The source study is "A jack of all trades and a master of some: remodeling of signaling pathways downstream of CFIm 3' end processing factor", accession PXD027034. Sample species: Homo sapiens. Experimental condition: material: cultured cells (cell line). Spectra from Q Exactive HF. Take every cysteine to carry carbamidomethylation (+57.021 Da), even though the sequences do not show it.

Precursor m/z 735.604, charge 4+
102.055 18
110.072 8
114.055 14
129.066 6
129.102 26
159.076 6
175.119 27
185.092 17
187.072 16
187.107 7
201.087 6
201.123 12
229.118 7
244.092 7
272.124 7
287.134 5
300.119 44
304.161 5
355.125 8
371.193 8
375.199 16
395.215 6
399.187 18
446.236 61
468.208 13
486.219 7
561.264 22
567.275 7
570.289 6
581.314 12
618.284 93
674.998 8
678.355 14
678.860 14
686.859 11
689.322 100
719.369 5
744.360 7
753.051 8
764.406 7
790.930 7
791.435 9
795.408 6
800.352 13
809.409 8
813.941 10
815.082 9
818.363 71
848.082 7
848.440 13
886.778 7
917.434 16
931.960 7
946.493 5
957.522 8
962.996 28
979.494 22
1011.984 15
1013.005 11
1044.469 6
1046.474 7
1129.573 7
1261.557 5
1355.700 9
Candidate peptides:
1) [+42.0106]-AADVSVTHRPPLS[+79.9663]PKSGAEVEAGDAAER (0.98)
Modifications: acetylation on the N-terminus and phosphorylation on S13
Chemical formula: C120H196N37O47P
Calculated mass: 2938.3822 Da
Matched intensity: 82%
Backbone bonds with an ion: 17 of 27
Protein: Ribonucleoprotein PTB-binding 1 (RAVER1, Q8IY67)
Measured neutral mass: 2938.387 Da
Peak identities: 175.119 is y1, 304.161 is y2, 375.199 is y3, 446.236 is y4, 561.264 is y5, 618.284 is y6, 689.322 is y7, 818.363 is y8, 917.434 is y9, 1046.474 is y10, 1261.557 is y13, 114.055 is b1, 185.092 is b2, 300.119 is b3, 399.187 is b4, 486.219 is b5, 979.494 is b9, 1011.984 is b19^2+, 674.998 is b19^3+, 287.134 is y2-NH3, 800.352 is y8-H2O, 931.960 is y19-H3PO4^2+, 468.208 is b5-H2O, 567.275 is b6-H2O, 1355.700 is b13-H3PO4, 678.355 is b13-H3PO4^2+, 790.930 is b15-H3PO4^2+, 962.996 is b19-H3PO4^2+, 272.124 is a3, 371.193 is a4, 129.066 is internal GA, 159.076 is internal AD-CO, 187.072 is internal AD, 187.107 is internal VS, 201.087 is internal AE, 201.123 is internal VT, 229.118 is internal EV, 244.092 is internal AGD, 395.215 is internal THR, 570.289 is internal PKSGAE, 102.055 is immonium E, 110.072 is immonium H, 678.860 is b13-H3PO4^2+ 13C, 791.435 is b15-H3PO4^2+ 13C